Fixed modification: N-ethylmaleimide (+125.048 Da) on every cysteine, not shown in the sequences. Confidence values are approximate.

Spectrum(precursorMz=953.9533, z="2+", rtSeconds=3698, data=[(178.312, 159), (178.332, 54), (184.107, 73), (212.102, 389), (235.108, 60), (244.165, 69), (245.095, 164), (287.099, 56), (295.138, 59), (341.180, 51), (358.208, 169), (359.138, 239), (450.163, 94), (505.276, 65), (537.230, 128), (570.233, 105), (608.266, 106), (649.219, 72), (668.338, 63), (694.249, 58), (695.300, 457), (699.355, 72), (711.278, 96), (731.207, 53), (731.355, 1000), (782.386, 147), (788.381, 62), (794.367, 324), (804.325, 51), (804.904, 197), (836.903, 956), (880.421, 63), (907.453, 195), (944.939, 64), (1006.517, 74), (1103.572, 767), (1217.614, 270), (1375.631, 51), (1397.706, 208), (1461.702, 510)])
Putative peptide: FSPNPM[+15.9949]NPVIVSAGW[+31.9898]DK
Est. probability: 80%
Alternatives: none of these (20%)
Neutral mass: 1905.892 Da
Assignments: 731.355 is y13++, 836.903 is y15++, 1103.572 is y10, 1461.702 is y13, 695.300 is y6, 212.102 is PN internal, 794.367 is y7, 1217.614 is y11, 359.138 is NPM[+15.9949] internal, 1397.706 is y13-CH4SO, 804.904 is y15-CH4SO++, 907.453 is y8, 245.095 is PM[+15.9949] internal, 537.230 is y4, 608.266 is y5, 570.233 is PNPM[+15.9949]N internal, 1006.517 is y9, 184.107 is PN-CO internal, 699.355 is y13-CH4SO++, 944.939 is p-H2O++, 668.338 is PM[+15.9949]NPVI internal, 880.421 is y16++, 788.381 is y14++, 235.108 is b2

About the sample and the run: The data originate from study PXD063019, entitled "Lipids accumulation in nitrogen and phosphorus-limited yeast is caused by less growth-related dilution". Organisms in this study: Yarrowia lipolytica and Rhodotorula toruloides. Recorded for this sample: strain: IFO0880; material: cells; method: label-free data-dependent acquisition, Orbitrap Fusion Lumos. Digestion: trypsin. MS/MS fragmentation: HCD.